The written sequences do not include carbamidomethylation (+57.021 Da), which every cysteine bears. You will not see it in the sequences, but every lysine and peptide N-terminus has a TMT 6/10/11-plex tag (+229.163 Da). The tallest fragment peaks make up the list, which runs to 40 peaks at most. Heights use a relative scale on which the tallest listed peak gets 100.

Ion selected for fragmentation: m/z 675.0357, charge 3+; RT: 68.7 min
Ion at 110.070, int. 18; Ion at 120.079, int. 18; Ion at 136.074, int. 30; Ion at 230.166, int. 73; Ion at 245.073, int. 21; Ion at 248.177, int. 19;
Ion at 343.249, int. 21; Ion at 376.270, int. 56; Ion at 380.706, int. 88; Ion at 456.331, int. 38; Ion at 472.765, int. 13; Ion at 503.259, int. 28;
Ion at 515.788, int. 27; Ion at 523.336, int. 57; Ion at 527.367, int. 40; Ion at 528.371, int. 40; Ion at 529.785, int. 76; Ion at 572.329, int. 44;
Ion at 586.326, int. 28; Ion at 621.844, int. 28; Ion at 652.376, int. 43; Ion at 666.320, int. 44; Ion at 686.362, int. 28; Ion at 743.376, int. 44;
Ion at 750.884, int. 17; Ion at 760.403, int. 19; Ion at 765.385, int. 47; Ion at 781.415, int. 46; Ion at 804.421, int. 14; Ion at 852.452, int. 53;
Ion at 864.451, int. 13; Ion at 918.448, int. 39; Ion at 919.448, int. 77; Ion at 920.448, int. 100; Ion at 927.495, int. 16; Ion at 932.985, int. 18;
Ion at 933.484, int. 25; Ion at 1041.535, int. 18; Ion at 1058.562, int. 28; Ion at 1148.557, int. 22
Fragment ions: y1 376.27, y2 523.34, y3 652.38, y4 781.42, y5 852.45, b5 760.40, b5++ 380.71, b7++ 472.77, b8 1058.56, b8++ 529.79, b9++ 586.33, b10++ 621.84, b11++ 686.36, b12++ 750.88, b5-NH3 743.38, b7-NH3 927.50, b8-NH3 1041.54, imm(F) 120.08, cleaved tag 230.17
Sequences that fit:
1. TGRTDIANLAEEFK, 0.99
Modifications: only the fixed ones; Mass error: -14.8 ppm; Cleavages seen: 8 of 13; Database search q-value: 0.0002; Source protein: Aconitate hydratase, mitochondrial (Aco2, Q99KI0); Protein positions: 310-323; Order taken from the database: T1-D5, I6-A7

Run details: Sample organism: Mus musculus. Experimental condition: run type: fraction series; material: striatum; mixed conditions: vehicle + L-dopa and sitagliptin + L-dopa; fraction: fraction 07. For digestion, trypsin was used. Tandem mass spectra were obtained on Orbitrap Exploris 240 by means of HCD fragmentation.